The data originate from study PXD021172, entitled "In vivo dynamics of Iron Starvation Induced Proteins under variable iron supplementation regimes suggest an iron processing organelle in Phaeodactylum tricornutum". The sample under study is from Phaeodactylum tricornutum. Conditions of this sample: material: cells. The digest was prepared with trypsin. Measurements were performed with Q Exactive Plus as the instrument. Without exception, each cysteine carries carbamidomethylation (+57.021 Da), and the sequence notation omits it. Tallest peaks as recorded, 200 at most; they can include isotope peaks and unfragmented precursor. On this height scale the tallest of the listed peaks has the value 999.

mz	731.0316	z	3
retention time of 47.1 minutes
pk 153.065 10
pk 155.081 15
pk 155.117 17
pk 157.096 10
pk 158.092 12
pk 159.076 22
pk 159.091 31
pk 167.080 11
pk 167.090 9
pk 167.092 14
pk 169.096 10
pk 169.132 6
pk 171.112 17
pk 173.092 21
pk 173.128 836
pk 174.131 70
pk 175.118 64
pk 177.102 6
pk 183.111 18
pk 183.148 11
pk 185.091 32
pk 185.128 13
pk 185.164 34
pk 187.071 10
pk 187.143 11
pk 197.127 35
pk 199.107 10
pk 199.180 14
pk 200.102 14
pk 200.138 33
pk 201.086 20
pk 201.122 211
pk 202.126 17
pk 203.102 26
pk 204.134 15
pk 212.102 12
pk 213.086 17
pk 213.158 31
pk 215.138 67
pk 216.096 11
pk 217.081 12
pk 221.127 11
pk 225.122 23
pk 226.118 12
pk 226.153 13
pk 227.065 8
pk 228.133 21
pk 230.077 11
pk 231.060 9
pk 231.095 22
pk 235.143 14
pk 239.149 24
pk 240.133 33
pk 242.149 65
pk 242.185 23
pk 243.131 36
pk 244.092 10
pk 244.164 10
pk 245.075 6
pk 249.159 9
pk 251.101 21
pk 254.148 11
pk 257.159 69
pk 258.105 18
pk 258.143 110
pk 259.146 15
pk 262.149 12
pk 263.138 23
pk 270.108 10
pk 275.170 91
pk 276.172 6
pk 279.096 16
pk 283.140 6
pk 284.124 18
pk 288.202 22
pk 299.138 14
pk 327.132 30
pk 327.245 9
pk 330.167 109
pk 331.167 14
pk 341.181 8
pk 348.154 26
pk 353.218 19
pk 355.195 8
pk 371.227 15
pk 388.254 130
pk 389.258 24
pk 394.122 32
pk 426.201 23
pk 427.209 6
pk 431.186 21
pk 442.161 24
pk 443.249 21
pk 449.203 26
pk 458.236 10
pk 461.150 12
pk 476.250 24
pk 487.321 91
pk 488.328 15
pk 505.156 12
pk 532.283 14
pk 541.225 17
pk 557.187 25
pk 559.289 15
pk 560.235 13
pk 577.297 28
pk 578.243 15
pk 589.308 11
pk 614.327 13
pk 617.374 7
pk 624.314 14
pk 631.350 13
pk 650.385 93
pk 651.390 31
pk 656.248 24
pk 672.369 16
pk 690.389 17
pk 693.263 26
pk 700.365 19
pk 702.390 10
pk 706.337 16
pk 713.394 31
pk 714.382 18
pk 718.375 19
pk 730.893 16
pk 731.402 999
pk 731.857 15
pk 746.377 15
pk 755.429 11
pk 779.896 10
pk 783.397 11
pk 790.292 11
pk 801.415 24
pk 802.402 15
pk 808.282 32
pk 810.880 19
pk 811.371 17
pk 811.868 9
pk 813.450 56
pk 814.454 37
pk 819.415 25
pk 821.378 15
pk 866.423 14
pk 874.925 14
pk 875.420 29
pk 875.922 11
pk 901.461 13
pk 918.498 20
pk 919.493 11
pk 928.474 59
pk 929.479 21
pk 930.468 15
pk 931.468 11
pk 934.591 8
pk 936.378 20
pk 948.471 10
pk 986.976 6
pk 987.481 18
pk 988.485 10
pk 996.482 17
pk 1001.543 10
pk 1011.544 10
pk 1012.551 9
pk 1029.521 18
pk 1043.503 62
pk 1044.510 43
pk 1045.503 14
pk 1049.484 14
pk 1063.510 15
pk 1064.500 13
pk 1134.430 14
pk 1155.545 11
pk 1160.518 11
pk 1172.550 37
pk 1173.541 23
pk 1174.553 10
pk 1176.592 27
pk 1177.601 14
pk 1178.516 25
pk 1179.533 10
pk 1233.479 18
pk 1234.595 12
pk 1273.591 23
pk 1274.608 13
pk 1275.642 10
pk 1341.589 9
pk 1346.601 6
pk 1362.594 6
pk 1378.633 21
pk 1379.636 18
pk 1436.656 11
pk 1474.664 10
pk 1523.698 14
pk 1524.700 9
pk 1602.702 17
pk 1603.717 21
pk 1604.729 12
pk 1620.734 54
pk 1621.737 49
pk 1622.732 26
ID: SIEIKPSYTEDDYYVIQK
Confidence: 99%
Runners-up: none found
Modifications: none
Molecular formula: C100H151N21O34
Calculated monoisotopic mass: 2190.0732 Da
Explained intensity: 55%
Measured neutral mass: 2190.073 Da
Residues the ladder does not order: S1-I2, Q17-K18
Annotation:
- internal-PS-CO, 157.096
- internal-PS-H2O, 167.080
- a2, 173.128
- a2 isotope, 174.131
- b2-H2O, 183.111
- internal-PS, 185.091
- internal-VI-CO, 185.164
- b2, 201.122
- b2 isotope, 202.126
- internal-VI, 213.158
- internal-IE-CO, 215.138
- internal-ED-CO, 217.081
- internal-IE-H2O, 225.122
- internal-KP, 226.153
- internal-ED-H2O, 227.065
- internal-DD, 231.060
- internal-YV-CO, 235.143
- internal-IQ, 242.149
- internal-IK, 242.185
- internal-IE, 243.131
- y4++, 244.164
- internal-ED, 245.075
- internal-SY, 251.101
- y2-H2O, 257.159
- y2-NH3, 258.143
- y2-NH3 isotope, 259.146
- internal-YV, 263.138
- y2, 275.170
- y2 isotope, 276.172
- internal-DY, 279.096
- internal-YY-CO, 299.138
- internal-YY, 327.132
- b3, 330.167
- b3 isotope, 331.167
- internal-PSY, 348.154
- y3-NH3, 371.227
- y3, 388.254
- y3 isotope, 389.258
- internal-DDY, 394.122
- internal-YYV, 426.201
- internal-DYY, 442.161
- b4, 443.249
- internal-PSYT, 449.203
- internal-TEDD, 461.150
- internal-KPSY, 476.250
- y4, 487.321
- y4 isotope, 488.328
- internal-DYYV, 541.225
- internal-DDYY, 557.187
- internal-PSYTE, 578.243
- y5, 650.385
- y5 isotope, 651.390
- b7, 755.429
- y13++, 810.880
- y6, 813.450
- y6 isotope, 814.454
- y14-NH3++, 866.423
- y14++, 874.925
- y14++ isotope, 875.420
- y14++ 2nd isotope, 875.922
- b8-NH3, 901.461
- b8, 918.498
- b8 isotope, 919.493
- y7, 928.474
- y7 isotope, 929.479
- y16-H2O++, 986.976
- y16-NH3++, 987.481
- b9-H2O, 1001.543
- y8, 1043.503
- y8 isotope, 1044.510
- y9, 1172.550
- y10, 1273.591
- b12, 1378.633
- b12 isotope, 1379.636
- y11, 1436.656
- y12, 1523.698
- y12 isotope, 1524.700
- y13-H2O, 1602.702
- y13-NH3, 1603.717
- y13-NH3 isotope, 1604.729
- y13, 1620.734
- y13 isotope, 1621.737
- y13 2nd isotope, 1622.732